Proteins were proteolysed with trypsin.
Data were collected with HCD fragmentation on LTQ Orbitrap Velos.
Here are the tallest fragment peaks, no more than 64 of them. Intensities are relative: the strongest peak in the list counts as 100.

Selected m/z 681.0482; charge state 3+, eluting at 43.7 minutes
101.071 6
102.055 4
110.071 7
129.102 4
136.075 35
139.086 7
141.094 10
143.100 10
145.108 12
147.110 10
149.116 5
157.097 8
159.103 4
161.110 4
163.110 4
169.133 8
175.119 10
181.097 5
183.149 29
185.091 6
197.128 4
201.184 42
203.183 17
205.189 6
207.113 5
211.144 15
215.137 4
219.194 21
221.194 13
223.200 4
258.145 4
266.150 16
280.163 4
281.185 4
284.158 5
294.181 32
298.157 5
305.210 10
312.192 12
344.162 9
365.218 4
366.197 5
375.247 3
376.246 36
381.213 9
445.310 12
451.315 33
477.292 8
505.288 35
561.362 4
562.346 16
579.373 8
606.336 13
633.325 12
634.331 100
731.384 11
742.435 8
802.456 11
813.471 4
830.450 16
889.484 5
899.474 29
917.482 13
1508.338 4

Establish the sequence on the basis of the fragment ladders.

For the precursor at m/z 681.0482 in charge state 3+, the neutral mass is 2040.123 Da.

The y ladder begins at 19.018 (water plus a proton) and is read from the C-terminus:
y1 451.315: +432.297 = K(+304.21)
y2 579.373: +128.058 = Q
y3 742.435: +163.062 = Y
y4 813.471: +71.036 = A
From the last y ion to the whole peptide (MH+): 1227.66 = an unassigned stretch

b ladder, read from the N-terminal end, beginning with a proton (1.007):
b1 376.246: +375.239 = A with the terminal +304.21
b2 505.288: +129.042 = E
b3 634.331: +129.043 = E
b4 731.384: +97.053 = P
b5 830.450: +99.066 = V
b6 917.482: +87.032 = S

Joining the ladders at b 917.482 and y 813.471: 311.18 = an unassigned stretch

That gives (itraq8)-AEEPVS[311.18 Da]AYQK(itraq8); these steps do not settle the rest.

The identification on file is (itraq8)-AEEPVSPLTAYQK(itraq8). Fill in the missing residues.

PLT weighs 311.185, for the gap of 311.18.
Whole peptide: calculated 2040.135 Da, measured 2040.123.

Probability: 99%
Fragment annotation: 451.315 y1 | 579.373 y2 | 742.435 y3 | 813.471 y4 | 376.246 b1 | 505.288 b2 | 634.331 b3 | 731.384 b4 | 830.450 b5 | 917.482 b6 | 561.362 y2-H2O | 562.346 y2-NH3 | 899.474 b6-H2O | 477.292 a2 | 802.456 a5 | 889.484 a6 | 157.097 internal SP-CO | 169.133 internal PV-CO | 183.149 internal PL-CO | 185.091 internal SP | 197.128 internal PV | 211.144 internal PL | 215.137 internal LT | 266.150 internal PVS-H2O | 284.158 internal PVS | 294.181 internal PLT-H2O | 312.192 internal PLT | 381.213 internal PVSP | 101.071 imm Q | 102.055 imm E | 136.075 imm Y | 305.210 cleaved tag